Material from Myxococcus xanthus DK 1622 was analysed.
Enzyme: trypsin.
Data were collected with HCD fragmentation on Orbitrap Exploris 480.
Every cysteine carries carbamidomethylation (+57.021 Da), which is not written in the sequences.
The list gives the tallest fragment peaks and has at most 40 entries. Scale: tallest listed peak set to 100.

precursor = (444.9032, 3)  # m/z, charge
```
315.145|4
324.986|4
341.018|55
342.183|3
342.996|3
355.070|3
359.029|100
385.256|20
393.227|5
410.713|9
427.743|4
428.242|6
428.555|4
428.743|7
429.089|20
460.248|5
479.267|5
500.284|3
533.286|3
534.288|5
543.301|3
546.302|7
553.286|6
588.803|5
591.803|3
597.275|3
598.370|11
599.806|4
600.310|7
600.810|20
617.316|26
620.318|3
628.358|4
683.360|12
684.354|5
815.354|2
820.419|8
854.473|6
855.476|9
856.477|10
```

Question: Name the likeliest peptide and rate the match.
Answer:
* VGAWVHHSGLNR - 0.99

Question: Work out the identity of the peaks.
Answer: 546.30 y5; 683.36 y6; 342.18 y6(2+); 820.42 y7; 410.71 y7(2+); 460.25 y8(2+); 553.29 y9(2+); 588.80 y10(2+); 617.32 y11(2+)

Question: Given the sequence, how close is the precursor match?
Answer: With a calculated m/z of 444.9022, the error comes to +2.3 ppm.